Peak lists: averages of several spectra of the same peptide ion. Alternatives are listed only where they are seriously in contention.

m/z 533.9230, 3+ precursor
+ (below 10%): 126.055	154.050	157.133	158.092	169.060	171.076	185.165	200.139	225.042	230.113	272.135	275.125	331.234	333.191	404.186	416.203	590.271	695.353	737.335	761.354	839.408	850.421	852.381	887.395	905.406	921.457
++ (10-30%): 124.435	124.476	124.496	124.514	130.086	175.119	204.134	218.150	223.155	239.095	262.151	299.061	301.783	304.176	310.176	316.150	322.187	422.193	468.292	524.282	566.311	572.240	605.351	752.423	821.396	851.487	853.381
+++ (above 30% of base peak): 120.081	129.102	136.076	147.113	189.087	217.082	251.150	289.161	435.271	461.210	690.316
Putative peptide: HLAIMEGSATQGDNR (0.99)
Monoisotopic mass: 1598.7471 Da | Share of listed intensity explained: 33%
Peak identities: y1 = 175.119, y2 = 289.161, y3 = 404.186, y4 = 461.210, y6 = 690.316, y7 = 761.354, y9 = 905.406, b2 = 251.150, b3 = 322.187, b4 = 435.271, b5 = 566.311, b6 = 695.353, b8 = 839.408, y1-NH3 = 158.092, y2-NH3 = 272.135, y5-NH3 = 572.240, y9-H2O = 887.395, b3-H2O = 304.176, b8-H2O = 821.396, b12-NH3(2+) = 590.271, a2 = 223.155

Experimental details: Material from Escherichia coli was analysed. The method of fragmentation was HCD.